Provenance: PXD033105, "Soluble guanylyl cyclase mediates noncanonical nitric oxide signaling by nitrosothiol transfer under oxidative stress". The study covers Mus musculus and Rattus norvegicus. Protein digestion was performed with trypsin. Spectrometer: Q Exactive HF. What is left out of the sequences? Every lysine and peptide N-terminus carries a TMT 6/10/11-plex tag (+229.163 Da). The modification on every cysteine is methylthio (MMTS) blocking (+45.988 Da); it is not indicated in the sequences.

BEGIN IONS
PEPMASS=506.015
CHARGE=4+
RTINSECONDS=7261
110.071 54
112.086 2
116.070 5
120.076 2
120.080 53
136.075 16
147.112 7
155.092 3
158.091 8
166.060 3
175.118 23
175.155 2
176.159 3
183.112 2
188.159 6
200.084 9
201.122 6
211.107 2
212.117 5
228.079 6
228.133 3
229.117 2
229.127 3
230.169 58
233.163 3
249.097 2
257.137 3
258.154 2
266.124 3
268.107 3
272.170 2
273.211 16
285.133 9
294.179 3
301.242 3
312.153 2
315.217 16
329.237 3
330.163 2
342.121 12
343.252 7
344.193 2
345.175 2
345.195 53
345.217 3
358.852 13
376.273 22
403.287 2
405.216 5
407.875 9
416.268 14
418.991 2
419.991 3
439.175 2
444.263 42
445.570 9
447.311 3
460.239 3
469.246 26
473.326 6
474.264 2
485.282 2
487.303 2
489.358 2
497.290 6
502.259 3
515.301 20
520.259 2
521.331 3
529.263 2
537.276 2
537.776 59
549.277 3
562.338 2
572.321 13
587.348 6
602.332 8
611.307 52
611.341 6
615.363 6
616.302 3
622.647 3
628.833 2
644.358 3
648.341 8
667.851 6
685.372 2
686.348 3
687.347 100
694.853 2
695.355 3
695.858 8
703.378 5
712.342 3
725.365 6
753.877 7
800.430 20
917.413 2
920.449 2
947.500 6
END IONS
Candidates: {"DVAGDIFHQQCKR": "99%"}
PTMs: only the fixed ones | Calculated monoisotopic mass: 2020.0388 Da | Bond coverage: 10 of 12 | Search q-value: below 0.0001
Peak assignments: imm(H) (110.071) | imm(R-NH3) (112.086) | imm(F) (120.080) | y1-NH3 (158.091) | y1 (175.118) | int. DI-CO (201.122) | int. VAG (228.133) | int. DI (229.117) | intact tag (230.169) | int. FH-CO (257.137) | int. HQ (266.124) | int. FH (285.133) | b1 (345.195) | y6+++ (358.852) | y4++ (405.216) | y7+++ (407.875) | a2 (416.268) | b2 (444.263) | y8+++ (445.570) | y5++ (469.246) | a3 (487.303) | b3-H2O (497.290) | b3 (515.301) | y6-NH3++ (529.263) | y6++ (537.776) | b4 (572.321) | y7++ (611.307) | y8++ (667.851) | b5 (687.347) | y9++ (725.365) | y10++ (753.877) | b6 (800.430) | b7 (947.500)
Another precursor seems to contribute: VTGDTVYNM(+15.99)LR (3+), giving y4 (549.277) | b4 (602.332) | b5 (703.378) | y5 (712.342)